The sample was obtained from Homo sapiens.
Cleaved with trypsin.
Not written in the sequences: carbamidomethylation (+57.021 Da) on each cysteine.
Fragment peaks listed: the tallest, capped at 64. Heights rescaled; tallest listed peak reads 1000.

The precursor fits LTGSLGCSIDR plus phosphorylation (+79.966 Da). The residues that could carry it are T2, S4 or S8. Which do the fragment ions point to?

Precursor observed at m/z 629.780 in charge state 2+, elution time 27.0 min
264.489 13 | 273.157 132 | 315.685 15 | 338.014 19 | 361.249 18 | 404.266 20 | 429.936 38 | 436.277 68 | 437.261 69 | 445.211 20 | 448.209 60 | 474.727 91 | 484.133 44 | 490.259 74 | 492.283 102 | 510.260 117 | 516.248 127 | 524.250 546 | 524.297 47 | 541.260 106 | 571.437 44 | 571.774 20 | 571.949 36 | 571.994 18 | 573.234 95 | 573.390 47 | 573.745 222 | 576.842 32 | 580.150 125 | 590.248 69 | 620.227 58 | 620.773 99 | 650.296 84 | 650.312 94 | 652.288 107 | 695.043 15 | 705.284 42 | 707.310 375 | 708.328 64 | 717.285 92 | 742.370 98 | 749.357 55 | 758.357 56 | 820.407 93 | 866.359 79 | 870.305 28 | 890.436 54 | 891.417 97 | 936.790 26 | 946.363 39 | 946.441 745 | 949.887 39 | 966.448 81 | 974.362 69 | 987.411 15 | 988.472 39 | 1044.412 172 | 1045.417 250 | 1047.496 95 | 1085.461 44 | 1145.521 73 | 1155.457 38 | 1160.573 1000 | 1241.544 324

Modification at S4 explains y(8) at 987.411 and y(9) at 1044.412; modification at T2 does not. y(5) at 650.296, y(6) at 707.310 and y(7) at 820.407 can be explained by S4 but not by S8. Localized to S4: LTGS[Phospho]LGCSIDR.

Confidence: 99%
Peak labels: 490.259 -> y(4) | 650.296 -> y(5) | 707.310 -> y(6) | 820.407 -> y(7) | 987.411 -> y(8) | 1044.412 -> y(9) | 573.234 -> y(10)^2 | 445.211 -> y(8)-H3PO4^2 | 946.441 -> y(9)-H3PO4 | 1047.496 -> y(10)-H3PO4 | 524.250 -> y(10)-H3PO4^2 | 758.357 -> b(8)-H3PO4 | 620.773 -> prec-H2O^2